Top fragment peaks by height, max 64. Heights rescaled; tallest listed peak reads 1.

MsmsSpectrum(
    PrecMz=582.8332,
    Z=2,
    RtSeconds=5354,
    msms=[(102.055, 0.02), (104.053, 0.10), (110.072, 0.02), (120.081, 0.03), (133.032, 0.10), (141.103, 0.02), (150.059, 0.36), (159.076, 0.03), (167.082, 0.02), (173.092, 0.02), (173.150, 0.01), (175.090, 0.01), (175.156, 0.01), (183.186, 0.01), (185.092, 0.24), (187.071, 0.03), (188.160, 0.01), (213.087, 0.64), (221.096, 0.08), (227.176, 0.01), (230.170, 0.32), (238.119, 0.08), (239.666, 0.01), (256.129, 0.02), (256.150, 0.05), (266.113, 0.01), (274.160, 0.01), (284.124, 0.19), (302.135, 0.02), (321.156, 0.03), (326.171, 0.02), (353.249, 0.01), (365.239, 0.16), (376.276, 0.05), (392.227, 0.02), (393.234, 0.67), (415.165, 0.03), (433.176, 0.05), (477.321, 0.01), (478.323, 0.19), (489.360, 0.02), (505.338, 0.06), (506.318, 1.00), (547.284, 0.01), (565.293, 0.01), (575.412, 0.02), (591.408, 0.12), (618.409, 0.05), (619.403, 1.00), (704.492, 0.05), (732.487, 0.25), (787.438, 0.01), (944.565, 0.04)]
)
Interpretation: [TMT6plex]-YILLPDAM (0.98)
Mods: a TMT 6/10/11-plex tag on the N-terminus | Formula: C52[13C]4H90N9[15N]O14S | Calculated monoisotopic mass: 1163.6463 Da | Intensity explained: 87% | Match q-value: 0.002 | Protein's organism: Mus musculus | Measured neutral mass: 1163.652 Da | Cleavage: one end was not made by the enzyme
Annotated peaks: 150.059 y1 | 221.096 y2 | 433.176 y4 | 393.234 b1 | 506.318 b2 | 619.403 b3 | 732.487 b4 | 944.565 b6 | 415.165 y4-H2O | 365.239 a1 | 478.323 a2 | 591.408 a3 | 704.492 a4 | 159.076 internal-DA-CO | 185.092 internal-PD-CO | 187.071 internal-DA | 213.087 internal-PD | 227.176 internal-IL | 284.124 internal-PDA | 326.171 internal-LPD | 104.053 immonium M | 230.170 tag ion

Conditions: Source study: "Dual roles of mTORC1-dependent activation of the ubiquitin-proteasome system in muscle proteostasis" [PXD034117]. Taxon: Mus musculus. Sample details: material: skeletal muscle. The digestion used trypsin. Run on Q Exactive HF.